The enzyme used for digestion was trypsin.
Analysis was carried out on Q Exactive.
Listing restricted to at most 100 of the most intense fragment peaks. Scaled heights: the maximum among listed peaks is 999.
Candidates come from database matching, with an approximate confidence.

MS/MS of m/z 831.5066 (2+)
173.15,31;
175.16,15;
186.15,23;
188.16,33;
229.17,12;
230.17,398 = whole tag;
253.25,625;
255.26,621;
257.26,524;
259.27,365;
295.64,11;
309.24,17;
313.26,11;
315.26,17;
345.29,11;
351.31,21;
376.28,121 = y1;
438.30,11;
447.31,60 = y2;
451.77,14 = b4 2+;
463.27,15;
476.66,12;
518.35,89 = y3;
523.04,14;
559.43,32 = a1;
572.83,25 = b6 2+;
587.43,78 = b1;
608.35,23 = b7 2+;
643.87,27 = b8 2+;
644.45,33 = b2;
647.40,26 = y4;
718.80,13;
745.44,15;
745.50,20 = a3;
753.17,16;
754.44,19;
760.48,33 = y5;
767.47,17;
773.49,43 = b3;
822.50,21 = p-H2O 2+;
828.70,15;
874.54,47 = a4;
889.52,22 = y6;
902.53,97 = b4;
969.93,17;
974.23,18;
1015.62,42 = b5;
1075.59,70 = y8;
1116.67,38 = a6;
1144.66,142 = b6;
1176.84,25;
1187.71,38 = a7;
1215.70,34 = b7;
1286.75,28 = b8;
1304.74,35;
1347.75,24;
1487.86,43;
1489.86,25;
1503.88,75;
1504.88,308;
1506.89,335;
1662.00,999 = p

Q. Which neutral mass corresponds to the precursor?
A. 1660.999 Da, i.e. (m/z − 1.00728) × 2.

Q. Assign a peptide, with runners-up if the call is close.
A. [+229.1629]-K[+229.1629]GEELEAAK[+229.1629] (0.99)

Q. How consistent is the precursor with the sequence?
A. The error is +1.1 ppm relative to the theoretical m/z of 831.5057.

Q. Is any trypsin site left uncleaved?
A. 1 found, after K1.

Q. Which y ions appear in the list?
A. y1, y2, y3, y4, y5, y6 and y8.